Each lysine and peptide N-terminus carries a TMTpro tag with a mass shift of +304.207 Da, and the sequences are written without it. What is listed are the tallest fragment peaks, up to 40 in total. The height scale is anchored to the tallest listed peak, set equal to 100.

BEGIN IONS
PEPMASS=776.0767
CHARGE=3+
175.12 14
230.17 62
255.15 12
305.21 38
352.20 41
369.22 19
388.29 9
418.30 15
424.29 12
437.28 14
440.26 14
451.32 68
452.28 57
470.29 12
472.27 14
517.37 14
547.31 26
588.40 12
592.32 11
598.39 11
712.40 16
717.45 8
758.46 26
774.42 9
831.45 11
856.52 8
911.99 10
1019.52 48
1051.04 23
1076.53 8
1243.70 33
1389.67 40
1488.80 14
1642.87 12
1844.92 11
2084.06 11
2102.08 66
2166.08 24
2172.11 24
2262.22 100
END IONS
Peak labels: y1 175.12, y2-NH3 255.15, intact tag 305.21, y3-NH3 352.20, y3 369.22, b1 418.30, b5²⁺ 437.28, y4 440.26, b2 517.37, b3 588.40, b4 717.45, b5-NH3 856.52, b18-NH3²⁺ 1019.52, b9 1243.70, b12 1488.80
Candidate peptides:
#1 IVAERPGTN(+0.98)STGP(+15.99)GPMAPPR (65%)
#2 IVAERPGTN(+0.98)STGPGPM(+15.99)APPR (25%)
#3 IVAERPGTN(+0.98)STGPGP(+15.99)MAPPR (5%)
Localization is not certain.
Protein match: Transcription intermediary factor 1-beta (Trim28, Q62318)
Protein positions: 409-428
Neutral mass: 2325.208 Da

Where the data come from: The sample under study is from Mus musculus. Recorded for this sample: strain: C57BL/6J; genotype: wild type; mixed in run: ages 6, 15, 24 and 30 months. For digestion, trypsin was used. Instrument of acquisition: Orbitrap Fusion Lumos.